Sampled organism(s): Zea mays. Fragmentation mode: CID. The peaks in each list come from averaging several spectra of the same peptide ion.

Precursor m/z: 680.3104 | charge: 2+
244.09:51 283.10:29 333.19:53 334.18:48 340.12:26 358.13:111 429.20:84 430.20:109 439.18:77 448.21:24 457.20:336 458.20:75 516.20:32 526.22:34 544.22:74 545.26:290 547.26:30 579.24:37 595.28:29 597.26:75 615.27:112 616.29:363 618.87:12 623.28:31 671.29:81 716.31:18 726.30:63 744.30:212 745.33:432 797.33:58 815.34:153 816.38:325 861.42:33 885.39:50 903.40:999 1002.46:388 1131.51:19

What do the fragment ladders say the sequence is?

Precursor m/z 680.3104 at 2+ works out to 1358.606 Da neutral mass.

y ions, from the C-terminus, starting at water plus a proton (19.018):
y? 333.19: +314.17 = tentatively K + W, order unknown
y? 448.21: +115.02 = D
y? 545.26: +97.05 = P
y? 616.29: +71.03 = A
y? 745.33: +129.04 = E
y? 816.38: +71.05 = A
y? 903.40: +87.02 = S
y? 1002.46: +99.06 = V
y? 1131.51: +129.05 = E
Last y ion to MH+: 228.10 = tentatively D + L/I, or E + V, or M + P, or N + N, order unknown

b ladder as read from the N-terminus, with a proton (1.007) as the base:
b? 358.13: +357.12 = residues left unassigned
b? 457.20: +99.07 = V
b? 544.22: +87.02 = S
b? 615.27: +71.05 = A
b? 744.30: +129.03 = E
b? 815.34: +71.04 = A

These steps get as far as {228.10}EVSAEAPD{314.17}, leaving the gaps open.

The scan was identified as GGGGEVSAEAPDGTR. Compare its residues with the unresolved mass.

GGGG accounts for the 228.10 gap (calc. 228.086).
GTR accounts for the 314.17 gap (calc. 314.170).
Calculated mass 1358.606 Da; observed 1358.606 Da.

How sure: secure
Assignments:
244.09 → internal-GGE
333.19 → y3+
340.12 → b5-H2O+
358.13 → b5+
429.20 → a6+
430.20 → y4-H2O+
439.18 → b6-H2O+
448.21 → y4+
457.20 → b6+
458.20 → b6+ isotope
526.22 → b7-H2O+
544.22 → b7+
545.26 → y5+
597.26 → b8-H2O+
615.27 → b8+
616.29 → y6+
623.28 → y13++
671.29 → precursor-H2O++
716.31 → a9+
726.30 → b9-H2O+
744.30 → b9+
745.33 → y7+
797.33 → b10-H2O+
815.34 → b10+
816.38 → y8+
885.39 → y9-H2O+
903.40 → y9+
1002.46 → y10+
1131.51 → y11+